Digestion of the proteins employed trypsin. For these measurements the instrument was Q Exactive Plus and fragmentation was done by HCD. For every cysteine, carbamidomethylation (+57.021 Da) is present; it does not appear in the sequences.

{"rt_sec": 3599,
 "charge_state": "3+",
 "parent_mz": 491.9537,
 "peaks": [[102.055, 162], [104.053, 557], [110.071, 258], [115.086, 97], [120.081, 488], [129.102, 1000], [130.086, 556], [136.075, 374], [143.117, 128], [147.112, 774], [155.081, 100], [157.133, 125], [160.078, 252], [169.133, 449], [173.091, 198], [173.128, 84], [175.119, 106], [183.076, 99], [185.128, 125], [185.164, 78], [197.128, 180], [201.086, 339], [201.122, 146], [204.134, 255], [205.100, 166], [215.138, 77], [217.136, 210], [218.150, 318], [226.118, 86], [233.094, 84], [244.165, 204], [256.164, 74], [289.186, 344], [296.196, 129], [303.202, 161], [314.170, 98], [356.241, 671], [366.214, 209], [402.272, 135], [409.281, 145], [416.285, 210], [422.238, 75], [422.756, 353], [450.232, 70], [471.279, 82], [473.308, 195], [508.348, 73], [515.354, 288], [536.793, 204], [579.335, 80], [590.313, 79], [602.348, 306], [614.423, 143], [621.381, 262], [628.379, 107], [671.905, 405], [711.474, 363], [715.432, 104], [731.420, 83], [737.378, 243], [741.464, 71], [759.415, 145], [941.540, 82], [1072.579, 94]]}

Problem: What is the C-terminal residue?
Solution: Residue: lysine (K).

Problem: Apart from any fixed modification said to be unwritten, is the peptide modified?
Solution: Yes, record deamidation on Q8.

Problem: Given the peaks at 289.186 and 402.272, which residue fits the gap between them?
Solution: Taking the difference yields 113.086, in agreement with leucine or isoleucine (L/I), residue mass 113.084.

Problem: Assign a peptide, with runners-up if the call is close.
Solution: MTKRELIQ[Deamidated]AIAAK
Confidence: confident
Alternatives: none found

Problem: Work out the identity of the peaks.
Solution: immonium E = 102.06; immonium M = 104.05; y1-H2O = 129.10; y1-NH3 = 130.09; y1 = 147.11; y2-NH3 = 201.12; a2 = 205.10; y2 = 218.15; b2 = 233.09; int AIA = 256.16; y3 = 289.19; int IQ[Deamidated]A = 314.17; y4 = 402.27; y5 = 473.31; b9^2+ = 536.79; y6 = 602.35; y11^2+ = 621.38; y12^2+ = 671.91; y7 = 715.43; a6 = 731.42; b6 = 759.42; b9 = 1072.58

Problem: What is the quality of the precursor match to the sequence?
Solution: The calculated value is m/z 491.9534, and the resulting error is +0.5 ppm.

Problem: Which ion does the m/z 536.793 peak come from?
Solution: The peak at m/z 536.793 is b9^2+: the first 9 residues (MTKRELIQA), charge 2+.

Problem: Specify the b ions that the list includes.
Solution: b2, b6 and b9.

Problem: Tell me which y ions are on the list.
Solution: y1, y2, y3, y4, y5, y6, y7, y11 and y12.